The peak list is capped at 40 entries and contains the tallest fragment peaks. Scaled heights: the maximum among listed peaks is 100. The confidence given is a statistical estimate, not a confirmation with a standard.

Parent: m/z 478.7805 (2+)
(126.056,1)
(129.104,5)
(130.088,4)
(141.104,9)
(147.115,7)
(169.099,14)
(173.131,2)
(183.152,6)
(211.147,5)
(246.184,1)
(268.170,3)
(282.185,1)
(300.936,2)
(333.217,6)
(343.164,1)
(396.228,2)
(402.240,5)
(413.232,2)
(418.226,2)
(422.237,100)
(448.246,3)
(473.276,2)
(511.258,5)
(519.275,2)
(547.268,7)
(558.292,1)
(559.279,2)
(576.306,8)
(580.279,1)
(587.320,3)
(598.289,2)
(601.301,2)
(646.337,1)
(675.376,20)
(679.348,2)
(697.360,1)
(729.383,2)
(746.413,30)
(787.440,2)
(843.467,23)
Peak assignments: 147.115 (y1), 246.184 (y2), 333.217 (y3), 448.246 (y4), 576.306 (y5), 675.376 (y6), 746.413 (y7), 843.467 (y8), 422.237 (y8++), 211.147 (b2), 282.185 (b3), 129.104 (y1-H2O), 130.088 (y1-NH3), 558.292 (y5-H2O), 559.279 (y5-NH3), 729.383 (y7-NH3), 413.232 (y8-H2O++), 183.152 (a2), 141.104 (internal PA-CO), 169.099 (internal PA), 268.170 (internal PAV), 343.164 (internal VQD), 396.228 (internal PAVQ), 511.258 (internal PAVQD), 598.289 (internal PAVQDS)
Top hit: IPAVQDSVK [0.99]
Mass error: +13.2 ppm
Share of listed intensity explained: 88%
Bonds covered: 8 of 8
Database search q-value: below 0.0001
Measured neutral mass: 955.546 Da
Residues whose order the peaks leave open: none

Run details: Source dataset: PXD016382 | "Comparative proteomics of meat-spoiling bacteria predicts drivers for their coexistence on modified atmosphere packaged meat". Sample conditions: material: bacterial cells; medium: meat simulation medium; time: exponential growth phase. Peptides were produced with trypsin as the protease. MS instrument: Q Exactive HF-X | fragmentation: HCD.